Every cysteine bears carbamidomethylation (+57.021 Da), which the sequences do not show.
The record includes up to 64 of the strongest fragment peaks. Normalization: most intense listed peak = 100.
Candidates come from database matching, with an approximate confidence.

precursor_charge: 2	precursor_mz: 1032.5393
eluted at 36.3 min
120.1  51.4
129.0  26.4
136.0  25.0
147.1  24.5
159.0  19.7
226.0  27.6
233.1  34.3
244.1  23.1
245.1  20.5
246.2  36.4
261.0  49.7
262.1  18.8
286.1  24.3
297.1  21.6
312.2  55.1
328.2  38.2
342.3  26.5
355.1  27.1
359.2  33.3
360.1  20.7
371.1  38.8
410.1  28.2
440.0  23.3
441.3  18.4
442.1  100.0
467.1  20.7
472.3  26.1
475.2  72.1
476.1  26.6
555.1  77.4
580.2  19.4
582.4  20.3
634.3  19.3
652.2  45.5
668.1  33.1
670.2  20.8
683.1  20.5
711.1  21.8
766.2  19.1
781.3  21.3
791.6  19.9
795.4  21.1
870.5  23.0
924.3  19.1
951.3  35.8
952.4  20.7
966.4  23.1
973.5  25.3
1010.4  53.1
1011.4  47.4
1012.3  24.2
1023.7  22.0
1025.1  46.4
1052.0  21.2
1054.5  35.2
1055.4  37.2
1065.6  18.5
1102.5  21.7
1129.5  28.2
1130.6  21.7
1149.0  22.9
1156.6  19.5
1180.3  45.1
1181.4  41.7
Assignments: 147.1 = y1 +K, 246.2 = y2 +V, 359.2 = y3 +I, 1010.4 = y8, 795.4 = y14^2, 261.0 = b2 +YP, 360.1 = b3 +V, 475.2 = b4 +D, 1054.5 = b10, 129.0 = y1-H2O, 781.3 = y6-NH3, 924.3 = b9-NH3, 233.1 = a2, 683.1 = b6-NH3 or y12^2, 1023.7 = prec-H2O^2, 120.1 = imm. F, 476.1 = b4+i
Sequence: YPVDPQALGIPDYFEIVK
How sure: 99%
Formula: C99H146N20O28; Calculated mass: 2063.0615 Da; Intensity explained: 29%; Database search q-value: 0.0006; From protein: histone acetyltransferase (nej, M9MS40); Position in protein: 1731-1748; Protein's organism: Drosophila melanogaster; Measured neutral mass: 2063.064 Da

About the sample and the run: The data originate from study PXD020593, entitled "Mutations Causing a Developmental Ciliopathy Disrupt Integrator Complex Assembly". Species listed for the study: Drosophila melanogaster and Homo sapiens. Experimental condition: strain: S2. Enzymatic digestion was performed using trypsin. Instrument for these spectra: Orbitrap Fusion. The fragment scans are low resolution (about ±0.5 m/z).